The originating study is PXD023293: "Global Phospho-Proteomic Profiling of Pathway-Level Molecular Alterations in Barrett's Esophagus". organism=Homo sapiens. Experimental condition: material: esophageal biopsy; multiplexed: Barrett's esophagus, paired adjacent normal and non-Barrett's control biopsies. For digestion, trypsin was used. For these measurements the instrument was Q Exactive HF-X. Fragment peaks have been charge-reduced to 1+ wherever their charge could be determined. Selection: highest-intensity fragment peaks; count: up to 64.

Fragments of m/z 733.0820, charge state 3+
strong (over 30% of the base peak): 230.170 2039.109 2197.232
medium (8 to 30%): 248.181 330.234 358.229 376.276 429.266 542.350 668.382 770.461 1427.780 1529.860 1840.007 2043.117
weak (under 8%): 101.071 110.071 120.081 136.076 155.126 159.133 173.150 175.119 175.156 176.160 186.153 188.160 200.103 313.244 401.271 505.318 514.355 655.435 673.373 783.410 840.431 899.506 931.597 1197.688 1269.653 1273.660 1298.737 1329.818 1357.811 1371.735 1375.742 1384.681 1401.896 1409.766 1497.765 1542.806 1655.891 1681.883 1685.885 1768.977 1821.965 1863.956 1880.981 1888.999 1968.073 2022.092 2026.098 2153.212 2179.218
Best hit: [+229.1629]-QAILDETK[+229.1629]GDYEK[+229.1629]
Probability correct: 99%
PTMs: a TMT 6/10/11-plex tag on the N-terminus, a TMT 6/10/11-plex tag on K8 and a TMT 6/10/11-plex tag on K13
Theoretical neutral mass: 2196.2246 Da
Precursor error: -0.2 ppm
Explained intensity: 68%
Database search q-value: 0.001
Source protein: Annexin A1 (ANXA1, P04083)
Species: Homo sapiens
Cleavage: one end was not made by the enzyme
Order taken from the database: none
Peaks accounted for: 2197.232 [precursor+], 230.170 [tag ion], 358.229 [b1+], 668.382 [y3+], 429.266 [b2+], 376.276 [y1+], 1529.860 [b10+], 1427.780 [y8+], 770.461 [b5+], 542.350 [b3+], 1840.007 [y12+], 330.234 [a1+], 1655.891 [y10+], 1298.737 [y7+], 840.431 [y5+], 1542.806 [y9+], 1768.977 [y11+], 655.435 [b4+], 1197.688 [y6+], 1821.965 [b12+], 505.318 [y2+], 136.076 [Imm-Y], 899.506 [b6+], 401.271 [a2+], 1409.766 [y8-H2O+], 1357.811 [b8+], 514.355 [a3+], 1329.818 [a8+], 783.410 [y4+], 101.071 [Imm-Q]